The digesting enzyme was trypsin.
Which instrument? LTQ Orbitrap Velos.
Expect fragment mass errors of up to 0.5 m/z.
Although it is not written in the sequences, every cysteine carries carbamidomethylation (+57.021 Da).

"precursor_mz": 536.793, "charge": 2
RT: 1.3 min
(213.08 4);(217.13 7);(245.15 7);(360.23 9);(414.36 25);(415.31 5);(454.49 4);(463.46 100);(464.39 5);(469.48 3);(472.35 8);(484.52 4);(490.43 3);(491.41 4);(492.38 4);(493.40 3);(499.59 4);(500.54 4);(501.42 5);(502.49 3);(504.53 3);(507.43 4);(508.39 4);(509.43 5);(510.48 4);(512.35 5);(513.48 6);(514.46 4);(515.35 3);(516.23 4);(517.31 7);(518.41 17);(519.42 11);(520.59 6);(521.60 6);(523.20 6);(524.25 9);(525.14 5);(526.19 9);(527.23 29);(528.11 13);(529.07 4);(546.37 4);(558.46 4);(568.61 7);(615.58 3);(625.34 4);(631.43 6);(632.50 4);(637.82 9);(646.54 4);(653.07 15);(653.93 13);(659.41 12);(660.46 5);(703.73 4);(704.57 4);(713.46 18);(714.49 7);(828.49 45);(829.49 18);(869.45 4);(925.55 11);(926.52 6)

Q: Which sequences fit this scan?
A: FPDWLPLGK (0.99)

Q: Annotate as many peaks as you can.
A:
| m/z | ion |
|---|---|
| 217.13 | a2 |
| 245.15 | b2 |
| 360.23 | b3 |
| 414.36 | y4 |
| 415.31 | y4 13C |
| 463.46 | y8 2+ |
| 546.37 | b4 |
| 659.41 | b5 |
| 660.46 | b5 13C |
| 713.46 | y6 |
| 714.49 | y6 13C |
| 828.49 | y7 |
| 829.49 | y7 13C |
| 869.45 | b7 |
| 925.55 | y8 |
| 926.52 | b8 |

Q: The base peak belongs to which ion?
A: For m/z 463.46, the assignment is y8 2+: the last 8 residues (PDWLPLGK), charge 2+.

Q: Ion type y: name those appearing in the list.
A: y4, y6, y7 and y8.

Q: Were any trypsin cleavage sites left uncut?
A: No site was missed.

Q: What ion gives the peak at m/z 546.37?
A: The ion at m/z 546.37 is b4, corresponding to the first 4 residues (FPDW), charge 1+.